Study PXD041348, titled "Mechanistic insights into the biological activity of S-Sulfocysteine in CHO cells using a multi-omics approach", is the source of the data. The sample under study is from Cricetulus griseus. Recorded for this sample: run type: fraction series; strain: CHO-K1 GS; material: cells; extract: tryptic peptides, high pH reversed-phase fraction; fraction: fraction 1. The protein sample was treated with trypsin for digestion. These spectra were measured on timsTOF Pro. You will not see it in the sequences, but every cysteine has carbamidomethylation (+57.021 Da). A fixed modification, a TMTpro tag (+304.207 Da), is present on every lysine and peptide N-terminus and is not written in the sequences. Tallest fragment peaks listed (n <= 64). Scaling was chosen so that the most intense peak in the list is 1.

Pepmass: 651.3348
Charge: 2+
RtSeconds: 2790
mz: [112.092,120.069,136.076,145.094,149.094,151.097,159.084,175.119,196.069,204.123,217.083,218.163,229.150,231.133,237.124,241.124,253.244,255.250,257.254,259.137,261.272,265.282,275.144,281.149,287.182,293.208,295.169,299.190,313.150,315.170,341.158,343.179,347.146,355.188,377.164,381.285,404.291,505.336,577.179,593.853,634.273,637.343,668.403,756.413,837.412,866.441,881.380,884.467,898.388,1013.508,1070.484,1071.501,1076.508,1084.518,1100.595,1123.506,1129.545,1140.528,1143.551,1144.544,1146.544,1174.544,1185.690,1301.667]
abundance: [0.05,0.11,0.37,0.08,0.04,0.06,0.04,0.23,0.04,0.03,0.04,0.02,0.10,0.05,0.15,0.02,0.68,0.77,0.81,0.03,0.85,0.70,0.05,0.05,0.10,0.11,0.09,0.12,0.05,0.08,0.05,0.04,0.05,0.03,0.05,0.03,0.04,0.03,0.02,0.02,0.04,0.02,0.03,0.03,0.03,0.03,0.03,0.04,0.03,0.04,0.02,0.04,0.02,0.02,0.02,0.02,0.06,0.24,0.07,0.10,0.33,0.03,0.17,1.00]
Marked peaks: 175.12: y(1); 634.27: y(5); 898.39: y(7); 505.34: b(2); 884.47: b(5); 1013.51: b(6); 1301.67: precursor; 136.08: imm Y
Peptide call: VTYSEENR
How sure: 90%
Close rivals: none found
Formula: C49[13C]7H89N13[15N]2O20 | Calculated monoisotopic mass: 1300.6584 Da | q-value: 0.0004 | Observed mass: 1300.655 Da